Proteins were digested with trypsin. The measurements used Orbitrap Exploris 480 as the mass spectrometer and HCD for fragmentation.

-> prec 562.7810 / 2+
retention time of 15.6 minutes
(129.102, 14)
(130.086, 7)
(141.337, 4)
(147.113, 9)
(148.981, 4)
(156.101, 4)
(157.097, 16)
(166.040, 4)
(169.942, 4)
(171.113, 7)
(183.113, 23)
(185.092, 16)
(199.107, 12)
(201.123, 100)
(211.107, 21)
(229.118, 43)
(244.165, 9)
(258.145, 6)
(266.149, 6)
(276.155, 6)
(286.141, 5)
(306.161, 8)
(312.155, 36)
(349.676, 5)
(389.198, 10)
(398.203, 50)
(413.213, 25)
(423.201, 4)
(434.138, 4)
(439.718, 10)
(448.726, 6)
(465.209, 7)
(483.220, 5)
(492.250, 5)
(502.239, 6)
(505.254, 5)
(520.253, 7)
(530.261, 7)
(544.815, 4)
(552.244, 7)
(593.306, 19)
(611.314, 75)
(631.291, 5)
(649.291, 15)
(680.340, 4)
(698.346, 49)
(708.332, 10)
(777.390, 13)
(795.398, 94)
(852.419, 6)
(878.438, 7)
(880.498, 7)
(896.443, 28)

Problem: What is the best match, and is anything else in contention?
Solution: EVTPSPTHEK
Confidence: almost certain, 99%

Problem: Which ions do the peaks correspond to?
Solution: 129.102 -> y1-H2O; 130.086 -> y1-NH3; 147.113 -> y1; 157.097 -> int. PS-CO; 171.113 -> int. TP-CO; 185.092 -> int. PS; 199.107 -> int. TP; 201.123 -> a2; 211.107 -> b2-H2O; 229.118 -> b2; 258.145 -> y2-H2O; 276.155 -> y2; 286.141 -> int. TPS; 306.161 -> y5^2; 312.155 -> b3-H2O; 349.676 -> y6^2; 389.198 -> y7-H2O^2; 398.203 -> y7^2; 413.213 -> y3; 423.201 -> int. SPTH; 439.718 -> y8-H2O^2; 448.726 -> y8^2; 465.209 -> int. PTHE; 520.253 -> int. PSPTH; 593.306 -> y5-H2O; 649.291 -> int. PSPTHE; 680.340 -> y6-H2O; 698.346 -> y6; 777.390 -> y7-H2O; 795.398 -> y7; 878.438 -> y8-H2O; 896.443 -> y8

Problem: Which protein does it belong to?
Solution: Uncharacterized protein (MARPO_0081s0068, A0A2R6WKH0), residues 4944 to 4953.

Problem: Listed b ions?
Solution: b2.

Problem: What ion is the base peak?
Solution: m/z 201.123 represents a2, namely the first 2 residues (EV), charge 1+, minus CO.

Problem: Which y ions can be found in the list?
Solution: y1, y2, y3, y5, y6, y7 and y8.